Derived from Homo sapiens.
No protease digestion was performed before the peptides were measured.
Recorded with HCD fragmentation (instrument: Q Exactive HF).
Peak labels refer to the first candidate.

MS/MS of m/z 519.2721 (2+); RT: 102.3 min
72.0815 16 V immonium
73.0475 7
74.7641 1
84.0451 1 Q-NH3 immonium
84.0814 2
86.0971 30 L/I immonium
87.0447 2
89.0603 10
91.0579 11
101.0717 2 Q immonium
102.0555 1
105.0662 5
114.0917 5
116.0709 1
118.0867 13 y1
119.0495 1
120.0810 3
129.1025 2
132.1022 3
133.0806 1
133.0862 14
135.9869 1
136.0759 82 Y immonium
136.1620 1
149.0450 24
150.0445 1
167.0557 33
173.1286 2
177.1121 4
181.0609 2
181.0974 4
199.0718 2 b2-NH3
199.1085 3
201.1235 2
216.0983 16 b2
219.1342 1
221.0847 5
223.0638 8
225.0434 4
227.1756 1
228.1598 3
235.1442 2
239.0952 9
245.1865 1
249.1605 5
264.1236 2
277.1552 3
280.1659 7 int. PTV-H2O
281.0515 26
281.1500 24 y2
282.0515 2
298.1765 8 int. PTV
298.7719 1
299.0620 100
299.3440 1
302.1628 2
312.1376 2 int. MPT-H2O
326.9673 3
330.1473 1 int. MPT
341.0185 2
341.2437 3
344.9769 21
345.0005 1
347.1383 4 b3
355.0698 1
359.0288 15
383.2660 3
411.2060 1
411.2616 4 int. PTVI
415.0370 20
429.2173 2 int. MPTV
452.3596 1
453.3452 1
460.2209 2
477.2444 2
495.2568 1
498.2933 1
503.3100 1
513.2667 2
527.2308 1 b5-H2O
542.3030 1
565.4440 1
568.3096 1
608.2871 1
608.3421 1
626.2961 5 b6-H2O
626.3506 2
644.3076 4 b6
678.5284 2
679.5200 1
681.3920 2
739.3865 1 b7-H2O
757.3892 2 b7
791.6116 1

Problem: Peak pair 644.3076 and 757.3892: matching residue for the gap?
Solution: The gap equals 113.0816 and corresponds to leucine or isoleucine (L/I), which has a residue mass of 113.0841.

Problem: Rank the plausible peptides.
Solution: SQMPTVIYV, very strong

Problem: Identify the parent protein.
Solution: Ligand-dependent nuclear receptor-interacting factor 1 (LRIF1, Q5T3J3), residues 224 to 232.